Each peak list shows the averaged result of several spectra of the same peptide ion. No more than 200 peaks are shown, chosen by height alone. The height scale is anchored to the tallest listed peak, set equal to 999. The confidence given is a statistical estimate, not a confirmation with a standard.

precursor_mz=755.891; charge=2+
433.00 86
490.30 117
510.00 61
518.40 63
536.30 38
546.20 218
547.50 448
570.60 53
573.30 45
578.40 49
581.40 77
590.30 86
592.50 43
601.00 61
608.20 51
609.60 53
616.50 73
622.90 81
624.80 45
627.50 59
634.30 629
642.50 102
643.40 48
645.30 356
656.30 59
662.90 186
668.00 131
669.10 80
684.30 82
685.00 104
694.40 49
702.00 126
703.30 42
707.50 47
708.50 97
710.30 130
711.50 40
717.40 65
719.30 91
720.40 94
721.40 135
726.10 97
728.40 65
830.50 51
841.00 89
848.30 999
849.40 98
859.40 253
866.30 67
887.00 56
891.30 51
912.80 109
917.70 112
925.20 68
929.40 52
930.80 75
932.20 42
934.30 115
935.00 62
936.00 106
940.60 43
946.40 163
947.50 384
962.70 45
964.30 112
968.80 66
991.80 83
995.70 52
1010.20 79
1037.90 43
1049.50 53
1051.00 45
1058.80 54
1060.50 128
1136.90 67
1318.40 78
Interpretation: EYTGLVTISGDISR (confidence 99%)
Mods: none; Formula: C65H107N17O24; Monoisotopic mass: 1509.7675 Da; Intensity explained: 48%; Species: Schizosaccharomyces pombe
Interpreted peaks: 490.30: y4, 547.50: y5, 634.30: y6, 848.30: y8, 947.50: y9, 1060.50: y10, 964.30: b9, 830.50: y8-H2O, 929.40: y9-H2O, 433.00: b4-H2O, 546.20: b5-H2O, 645.30: b6-H2O, 859.40: b8-H2O, 946.40: b9-H2O, 536.30: a5, 849.40: y8 M+1

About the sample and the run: The sample analysed here came from Schizosaccharomyces pombe. The experiment used CID for fragmentation. MS2 resolution: low (0.5 m/z tolerance).